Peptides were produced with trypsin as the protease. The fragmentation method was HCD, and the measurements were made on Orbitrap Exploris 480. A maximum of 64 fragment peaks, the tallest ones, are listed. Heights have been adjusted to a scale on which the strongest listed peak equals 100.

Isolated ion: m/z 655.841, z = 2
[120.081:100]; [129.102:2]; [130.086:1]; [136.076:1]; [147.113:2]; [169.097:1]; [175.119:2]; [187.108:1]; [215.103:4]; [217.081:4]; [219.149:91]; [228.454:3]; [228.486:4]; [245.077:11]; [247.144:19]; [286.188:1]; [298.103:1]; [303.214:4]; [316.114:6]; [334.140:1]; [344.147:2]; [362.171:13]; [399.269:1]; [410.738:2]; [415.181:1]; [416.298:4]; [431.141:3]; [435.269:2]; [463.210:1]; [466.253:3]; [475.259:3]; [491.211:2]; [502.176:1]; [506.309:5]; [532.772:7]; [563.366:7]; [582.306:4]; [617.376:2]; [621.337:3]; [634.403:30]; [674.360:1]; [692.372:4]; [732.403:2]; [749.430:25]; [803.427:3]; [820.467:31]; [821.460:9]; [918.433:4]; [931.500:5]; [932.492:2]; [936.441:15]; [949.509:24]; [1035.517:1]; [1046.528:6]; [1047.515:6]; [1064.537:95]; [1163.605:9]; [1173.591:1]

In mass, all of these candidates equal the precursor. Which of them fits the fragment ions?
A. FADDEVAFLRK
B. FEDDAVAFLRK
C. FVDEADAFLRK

C fits best. Looking at matched b and y ions, we get 8 for A, 7 for B and 17 for C.

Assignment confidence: high
Assigned peaks:
147.113: y1+
303.214: y2+
416.298: y3+
563.366: y4+
634.403: y5+
749.430: y6+
820.467: y7+
410.738: y7++
949.509: y8+
475.259: y8++
1064.537: y9+
532.772: y9++
1163.605: y10+
582.306: y10++
247.144: b2+
362.171: b3+
491.211: b4+
129.102: y1-H2O+
130.086: y1-NH3+
286.188: y2-NH3+
399.269: y3-NH3+
617.376: y5-NH3+
732.403: y6-NH3+
931.500: y8-H2O+
932.492: y8-NH3+
466.253: y8-H2O++
1046.528: y9-H2O+
1047.515: y9-NH3+
219.149: a2+
187.108: VD-CO internal
215.103: VD internal
217.081: DE-CO internal
245.077: DE internal
298.103: DEA-H2O internal
316.114: DEA internal
334.140: DAF internal
344.147: VDE internal
415.181: VDEA internal
431.141: DEAD internal
120.081: imm. F